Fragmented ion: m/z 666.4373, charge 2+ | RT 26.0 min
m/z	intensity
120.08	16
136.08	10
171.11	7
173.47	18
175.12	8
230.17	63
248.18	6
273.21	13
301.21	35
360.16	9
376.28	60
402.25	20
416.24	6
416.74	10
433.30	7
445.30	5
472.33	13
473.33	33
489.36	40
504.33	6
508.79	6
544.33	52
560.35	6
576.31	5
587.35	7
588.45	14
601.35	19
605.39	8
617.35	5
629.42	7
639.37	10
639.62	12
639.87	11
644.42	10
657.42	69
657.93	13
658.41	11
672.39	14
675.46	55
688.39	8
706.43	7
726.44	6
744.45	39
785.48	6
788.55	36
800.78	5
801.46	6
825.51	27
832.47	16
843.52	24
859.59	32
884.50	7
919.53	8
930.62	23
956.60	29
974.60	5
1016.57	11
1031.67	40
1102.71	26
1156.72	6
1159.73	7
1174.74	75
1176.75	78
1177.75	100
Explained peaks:
mz,ion
376.28,y(1) +K(+229.16)
489.36,y(2) +L
675.46,y(4) +SV
788.55,y(5) +L
859.59,y(6) +A
930.62,y(7) +A
1031.67,y(8) +T
301.21,b(1) +(+229.16)-A
402.25,b(2) +T
544.33,b(4) +AA
744.45,b(6) +LS
843.52,b(7) +V
956.60,b(8) +L
472.33,y(2)-NH3
726.44,b(6)-H2O
825.51,b(7)-H2O
273.21,a(1)
445.30,a(3)
230.17,intact tag
ID: (+229.16)-ATAALSVLK(+229.16), 0.99
Chemical formula: C55[13C]8H112N12[15N]2O16 | Calculated monoisotopic mass: 1330.8590 Da | Precursor mass error: +0.8 ppm | Explained intensity: 45% | Backbone bonds with an ion: 8 of 8 | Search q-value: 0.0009 | From protein: Uncharacterized protein (CHLRE_09g396438v5, A0A2K3DEL6) | Measured neutral mass: 1330.860 Da | Order taken from the database: none

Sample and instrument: Organism of origin: Chlamydomonas reinhardtii. Recorded for this sample: material: extracellular vesicles from culture medium. Protein digestion was performed with trypsin. MS2 spectra: HCD, acquired on Orbitrap Fusion.